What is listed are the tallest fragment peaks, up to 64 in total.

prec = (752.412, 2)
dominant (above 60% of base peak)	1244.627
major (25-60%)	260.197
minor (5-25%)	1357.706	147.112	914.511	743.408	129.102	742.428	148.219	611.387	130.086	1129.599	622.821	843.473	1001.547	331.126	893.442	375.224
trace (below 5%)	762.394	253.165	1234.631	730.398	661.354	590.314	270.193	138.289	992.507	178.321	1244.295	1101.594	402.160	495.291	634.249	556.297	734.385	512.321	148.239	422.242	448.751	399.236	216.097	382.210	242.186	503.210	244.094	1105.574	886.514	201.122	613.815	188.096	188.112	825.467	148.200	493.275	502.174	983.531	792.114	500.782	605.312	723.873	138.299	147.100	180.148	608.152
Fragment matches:
m/z 129.102: y1-18
m/z 130.086: y1-17
m/z 147.112: y1
m/z 216.097: int. SQ
m/z 242.186: y2-18
m/z 244.094: int. QD
m/z 253.165: b2-17
m/z 260.197: y2
m/z 270.193: b2
m/z 331.126: int. SQD
m/z 375.224: y3
m/z 382.210: b3-17
m/z 399.236: b3
m/z 402.160: int. ASQD
m/z 422.242: b7^2
m/z 448.751: b8-18^2
m/z 495.291: b4-17
m/z 512.321: b4
m/z 556.297: b10-18^2
m/z 590.314: y5
m/z 611.387: b5
m/z 613.815: b11-18^2
m/z 622.821: b11^2
m/z 661.354: y6
m/z 742.428: b6
m/z 743.408: precursor-18^2
m/z 762.394: y7
m/z 825.467: b7-18
m/z 843.473: b7
m/z 886.514: a8
m/z 893.442: y8
m/z 914.511: b8
m/z 983.531: b9-18
m/z 992.507: y9
m/z 1001.547: b9
m/z 1105.574: y10
m/z 1129.599: b10
m/z 1234.631: y11
m/z 1244.627: b11
m/z 1357.706: b12
Candidate peptides:
* LREIVMTASQDIK 99%
PTMs: none
Cleavages seen: 11 of 12
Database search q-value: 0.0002
Observed mass: 1502.809 Da

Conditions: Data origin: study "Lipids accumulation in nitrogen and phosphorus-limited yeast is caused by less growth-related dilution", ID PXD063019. Organisms in this study: Yarrowia lipolytica and Rhodotorula toruloides. Sample conditions: strain: IFO0880; material: cells; method: label-free data-dependent acquisition, Orbitrap Fusion Lumos. The enzyme used for digestion was trypsin. Fragmentation mode: HCD.